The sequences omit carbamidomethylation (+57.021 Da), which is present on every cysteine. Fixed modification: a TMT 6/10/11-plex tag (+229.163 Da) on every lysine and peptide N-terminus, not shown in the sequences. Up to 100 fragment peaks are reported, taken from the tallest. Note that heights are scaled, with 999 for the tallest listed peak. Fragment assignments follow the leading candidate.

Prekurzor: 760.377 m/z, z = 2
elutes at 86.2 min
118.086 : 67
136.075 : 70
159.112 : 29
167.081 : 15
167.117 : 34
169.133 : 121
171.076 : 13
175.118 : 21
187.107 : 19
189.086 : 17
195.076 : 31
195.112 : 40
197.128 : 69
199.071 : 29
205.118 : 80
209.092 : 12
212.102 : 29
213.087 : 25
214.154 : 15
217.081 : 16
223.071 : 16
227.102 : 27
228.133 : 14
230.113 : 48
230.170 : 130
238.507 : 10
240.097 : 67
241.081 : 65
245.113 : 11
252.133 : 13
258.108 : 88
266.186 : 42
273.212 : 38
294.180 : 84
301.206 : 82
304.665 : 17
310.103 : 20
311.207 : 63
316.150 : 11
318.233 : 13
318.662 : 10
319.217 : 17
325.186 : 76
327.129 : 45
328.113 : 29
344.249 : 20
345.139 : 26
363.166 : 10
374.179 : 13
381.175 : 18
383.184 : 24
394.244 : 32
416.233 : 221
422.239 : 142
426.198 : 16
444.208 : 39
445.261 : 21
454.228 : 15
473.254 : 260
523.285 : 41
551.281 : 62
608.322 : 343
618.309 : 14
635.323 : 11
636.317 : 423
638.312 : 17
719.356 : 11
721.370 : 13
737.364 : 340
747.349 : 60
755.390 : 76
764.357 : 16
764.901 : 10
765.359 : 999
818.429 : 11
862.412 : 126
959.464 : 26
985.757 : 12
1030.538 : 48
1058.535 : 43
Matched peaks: {"765.359": "b5", "636.317": "b4", "608.322": "a4", "737.364": "a5", "473.254": "b3", "416.233": "b2", "422.239": "int. PPVQ", "230.170": "whole tag", "862.412": "b6", "169.133": "int. PV-CO", "258.108": "int. QE", "294.180": "int. PPV", "301.206": "b1", "205.118": "y2", "755.390": "y7", "325.186": "int. PVQ", "136.075": "immonium Y", "197.128": "int. PV", "240.097": "int. QE-H2O", "118.086": "y1", "551.281": "int. PPVQE", "747.349": "b5-H2O", "230.113": "int. QE-CO", "1030.538": "a8", "327.129": "int. QES-H2O", "1058.535": "b8", "195.112": "int. PP", "444.208": "y4-H2O", "273.212": "a1", "167.117": "int. PP-CO", "199.071": "int. ES-H2O", "227.102": "int. EP", "959.464": "b7", "345.139": "int. QES", "445.261": "a3", "187.107": "y2-H2O", "189.086": "int. ES-CO", "638.312": "int. PPVQES", "217.081": "int. ES", "454.228": "int. PVQE", "618.309": "b4-H2O", "228.133": "int. VQ", "209.092": "int. EP-H2O", "316.150": "y3-H2O"}
Assignment: ADGYEPPVQESV
Match probability: 99%
Backbone bonds with an ion: 10 of 11 | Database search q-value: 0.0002 | Organism: Homo sapiens | Order not fixed by the main ion series: Q9-E10

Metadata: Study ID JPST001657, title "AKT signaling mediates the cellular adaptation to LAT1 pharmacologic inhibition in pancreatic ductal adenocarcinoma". The analysed material came from Homo sapiens. The sample: strain: MIA PaCa-2; material: cells. The protease here was trypsin. The mass spectrometer used for acquisition was Q Exactive.